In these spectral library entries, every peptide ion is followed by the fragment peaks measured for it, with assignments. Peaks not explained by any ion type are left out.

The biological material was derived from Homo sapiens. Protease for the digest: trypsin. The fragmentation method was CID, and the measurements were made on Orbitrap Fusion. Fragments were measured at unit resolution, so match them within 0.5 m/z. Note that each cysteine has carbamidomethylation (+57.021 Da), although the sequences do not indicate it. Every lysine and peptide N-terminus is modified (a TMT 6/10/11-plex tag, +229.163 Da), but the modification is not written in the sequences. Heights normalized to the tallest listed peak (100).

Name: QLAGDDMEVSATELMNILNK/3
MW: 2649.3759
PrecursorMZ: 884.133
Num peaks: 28
376.20 11 y1
490.27 25 y2
491.21 7 y2 iso1
585.33 5 y3-H2O
603.32 27 y3
604.39 11 y3 iso1
664.79 6 b11-H2O^2
673.85 4 b11^2
780.07 39 b13-H2O^2
829.39 4 b6
830.48 11 y5
831.37 6 y5 iso1
845.72 37 b14^2 or y13^2
902.00 3 b15-H2O^2
911.27 14 b15^2 or y14^2
944.58 7 y6-NH3
961.50 10 y6
962.69 6 y6 iso1
1024.50 100 b17^2
1057.59 3 y7-NH3
1074.64 3 y7
1081.34 45 b18^2
1089.59 9 b8
1188.56 20 b9
1189.40 5 b9 iso1
1346.72 6 b11
1447.69 4 b12
1576.75 4 b13
Posterior probability: 99%

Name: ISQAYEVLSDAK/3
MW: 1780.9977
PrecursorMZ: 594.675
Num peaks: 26
376.22 34 y1
377.25 5 y1 iso1
447.23 28 y2
448.23 4 y2 iso1
461.25 5 b6^2
510.94 46 b7^2
544.38 4 y3-H2O
562.38 20 y3
563.44 2 y3 iso1
567.46 100 b8^2
588.74 17 precursor-H2O^3
601.94 7 b9-H2O^2
610.95 37 b9^2
631.32 6 y4-H2O
632.34 1 y4-H2O iso1
649.36 26 y4
650.43 5 y4 iso1
659.48 13 b10-H2O^2
668.51 15 b10^2
704.04 70 b11^2
762.47 4 y5
792.33 2 b5
921.44 7 b6
922.38 2 b6 iso1
1020.58 9 b7
1021.60 3 b7 iso1
Posterior probability: 99%